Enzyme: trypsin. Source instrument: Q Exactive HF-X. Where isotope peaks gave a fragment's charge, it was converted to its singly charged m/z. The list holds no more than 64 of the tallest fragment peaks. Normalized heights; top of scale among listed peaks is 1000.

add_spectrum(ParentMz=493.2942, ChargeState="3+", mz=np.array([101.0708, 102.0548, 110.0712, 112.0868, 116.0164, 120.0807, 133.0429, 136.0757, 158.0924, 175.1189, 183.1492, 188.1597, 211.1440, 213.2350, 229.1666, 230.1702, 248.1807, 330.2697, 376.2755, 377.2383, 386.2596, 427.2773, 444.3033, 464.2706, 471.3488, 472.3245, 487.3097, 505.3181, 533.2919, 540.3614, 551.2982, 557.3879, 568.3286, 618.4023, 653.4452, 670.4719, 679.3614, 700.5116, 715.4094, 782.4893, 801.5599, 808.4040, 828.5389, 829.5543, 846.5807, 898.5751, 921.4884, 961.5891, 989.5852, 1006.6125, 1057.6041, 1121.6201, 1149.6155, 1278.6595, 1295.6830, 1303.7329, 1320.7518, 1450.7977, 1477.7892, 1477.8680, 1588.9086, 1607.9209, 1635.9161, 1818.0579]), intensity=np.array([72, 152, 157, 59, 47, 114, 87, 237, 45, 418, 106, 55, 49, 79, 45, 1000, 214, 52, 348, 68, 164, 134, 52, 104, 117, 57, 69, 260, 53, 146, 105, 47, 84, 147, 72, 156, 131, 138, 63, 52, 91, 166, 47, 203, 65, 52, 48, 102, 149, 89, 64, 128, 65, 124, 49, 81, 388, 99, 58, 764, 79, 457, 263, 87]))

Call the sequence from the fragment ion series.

Taking the precursor at m/z 493.2942 with its charge of 3+, we get a neutral mass of 1476.861 Da.

The y ladder begins at 19.018 (water plus a proton) and is read from the C-terminus:
y1 175.1189: +156.1011 = R
y3 444.3033: +269.1844 = a gap that could be L/I + R
y4 557.3879: +113.0846 = L/I
y5 670.4719: +113.0840 = L/I
Step from the final y ion to the whole peptide (MH+): 807.40 = a gap that this step does not resolve

From a start of one proton (1.007), the b ions read from the N-terminal end:
b1 377.2383: +376.2310 = F with the terminal +229.16
b2 464.2706: +87.0323 = S
b3 551.2982: +87.0276 = S
b4 679.3614: +128.0632 = Q
b5 808.4040: +129.0426 = E
b6 921.4884: +113.0844 = L/I

Sequence with mass gaps: (+229.16)-FSSQELL(269.1844 Da)R. Mass does not tell L from I, so L stands for either.

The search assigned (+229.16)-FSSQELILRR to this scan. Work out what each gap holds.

- LR: calculated 269.185, observed 269.1844
Calculated mass 1476.862 Da; observed 1476.861 Da.

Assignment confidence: 99%
Ion assignments: 230.1702 cleaved tag, 1477.8680 precursor, 175.1189 y(1), 808.4040 b(5), 670.4719 y(5), 102.0548 E immonium, 540.3614 y(4)-NH3, 427.2773 y(3)-NH3, 679.3614 b(4), 120.0807 F immonium, 551.2982 b(3), 464.2706 b(2), 101.0708 Q immonium, 653.4452 y(5)-NH3, 377.2383 b(1), 112.0868 R-NH3 immonium, 533.2919 b(3)-H2O, 782.4893 y(6)-NH3, 444.3033 y(3), 921.4884 b(6), 557.3879 y(4), 158.0924 y(1)-NH3